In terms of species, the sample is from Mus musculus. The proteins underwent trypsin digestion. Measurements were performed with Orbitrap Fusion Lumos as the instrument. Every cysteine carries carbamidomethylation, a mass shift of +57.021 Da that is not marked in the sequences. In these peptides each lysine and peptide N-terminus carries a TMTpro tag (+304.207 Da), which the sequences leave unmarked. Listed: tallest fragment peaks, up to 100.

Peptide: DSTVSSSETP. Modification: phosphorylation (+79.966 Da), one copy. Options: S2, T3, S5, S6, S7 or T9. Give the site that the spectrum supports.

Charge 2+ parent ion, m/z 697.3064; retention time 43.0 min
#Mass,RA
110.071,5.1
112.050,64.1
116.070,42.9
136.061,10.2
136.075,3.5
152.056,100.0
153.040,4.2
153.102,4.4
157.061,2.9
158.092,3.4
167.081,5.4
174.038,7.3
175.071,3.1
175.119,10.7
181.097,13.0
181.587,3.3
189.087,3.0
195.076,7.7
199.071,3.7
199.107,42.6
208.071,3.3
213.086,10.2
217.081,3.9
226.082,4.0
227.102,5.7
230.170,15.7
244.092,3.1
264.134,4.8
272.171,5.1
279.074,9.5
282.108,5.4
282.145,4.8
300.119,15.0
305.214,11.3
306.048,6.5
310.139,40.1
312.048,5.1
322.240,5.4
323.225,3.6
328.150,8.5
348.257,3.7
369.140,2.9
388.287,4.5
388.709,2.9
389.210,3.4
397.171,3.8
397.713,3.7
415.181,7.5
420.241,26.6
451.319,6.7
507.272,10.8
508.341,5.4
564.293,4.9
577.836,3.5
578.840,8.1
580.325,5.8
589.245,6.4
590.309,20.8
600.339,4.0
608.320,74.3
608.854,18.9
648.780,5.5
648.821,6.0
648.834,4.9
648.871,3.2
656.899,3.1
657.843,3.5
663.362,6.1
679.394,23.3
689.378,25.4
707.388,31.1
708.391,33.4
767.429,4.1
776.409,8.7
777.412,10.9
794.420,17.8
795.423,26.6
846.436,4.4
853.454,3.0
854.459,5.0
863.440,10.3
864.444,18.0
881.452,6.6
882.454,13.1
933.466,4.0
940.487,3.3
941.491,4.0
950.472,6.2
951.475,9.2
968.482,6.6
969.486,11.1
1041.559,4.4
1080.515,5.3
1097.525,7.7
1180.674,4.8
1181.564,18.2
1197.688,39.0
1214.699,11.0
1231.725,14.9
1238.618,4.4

Checked against b7 at 968.482 and b8 at 1097.525: T9 fits, no fit for S7. Agreement with b6 at 881.452, b7 at 968.482 and b8 at 1097.525 is found for T9 but not for S6. The fragment evidence, b5 at 794.420, b6 at 881.452 and b8 at 1097.525, agrees with T9 but not with S5. The site of modification is T9; the peptide is DSTVSSSET[+79.9663]P.

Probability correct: 99%
Fragment annotation:
m/z 116.070: y1
m/z 199.107: y2-H3PO4
m/z 279.074: y2-H2O
m/z 305.214: whole tag
m/z 328.150: y3-H3PO4
m/z 415.181: y4-H3PO4
m/z 420.241: b1
m/z 507.272: b2
m/z 580.325: a3
m/z 589.245: y6-H3PO4
m/z 590.309: b3-H2O
m/z 608.320: b3
m/z 679.394: a4
m/z 689.378: b4-H2O
m/z 707.388: b4
m/z 776.409: b5-H2O
m/z 794.420: b5
m/z 853.454: a6
m/z 863.440: b6-H2O
m/z 881.452: b6
m/z 940.487: a7
m/z 950.472: b7-H2O
m/z 968.482: b7
m/z 1097.525: b8